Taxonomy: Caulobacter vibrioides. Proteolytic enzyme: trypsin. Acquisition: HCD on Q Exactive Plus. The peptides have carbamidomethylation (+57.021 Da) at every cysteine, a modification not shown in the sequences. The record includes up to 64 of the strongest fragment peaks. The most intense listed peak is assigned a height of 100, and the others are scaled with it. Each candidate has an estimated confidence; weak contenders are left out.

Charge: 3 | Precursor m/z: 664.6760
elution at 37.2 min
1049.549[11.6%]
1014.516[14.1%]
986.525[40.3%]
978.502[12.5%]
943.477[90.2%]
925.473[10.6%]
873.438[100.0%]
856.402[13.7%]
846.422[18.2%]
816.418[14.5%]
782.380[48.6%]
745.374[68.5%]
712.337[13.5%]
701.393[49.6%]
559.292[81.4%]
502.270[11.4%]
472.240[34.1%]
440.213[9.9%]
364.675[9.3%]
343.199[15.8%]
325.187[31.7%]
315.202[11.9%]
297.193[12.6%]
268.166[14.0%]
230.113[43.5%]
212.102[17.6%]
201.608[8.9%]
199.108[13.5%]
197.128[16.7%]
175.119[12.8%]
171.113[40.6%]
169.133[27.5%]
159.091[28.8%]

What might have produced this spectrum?
* FKANSYAPVAPTWGVNNR (99%)

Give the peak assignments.
943.477: y8, 559.292: y5, 745.374: y6, 782.380: b7, 171.113: VA internal, 472.240: y8++, 159.091: immonium W, 169.133: PV-CO internal, 846.422: y7, 197.128: PV internal, 1014.516: y9, 268.166: APV internal, 199.108: PT internal, 175.119: y1, 978.502: b9, 1049.549: b10, 502.270: y4, 925.473: y8-H2O, 440.213: b8++, 364.675: y6-NH3++
Probably mixed in: GATLIGDGPSALTR, 2+, precursor 664.86. Ions: 230.113: b3, 343.199: b4, 701.393: y7, 816.418: y8, 873.438: y9, 986.525: y10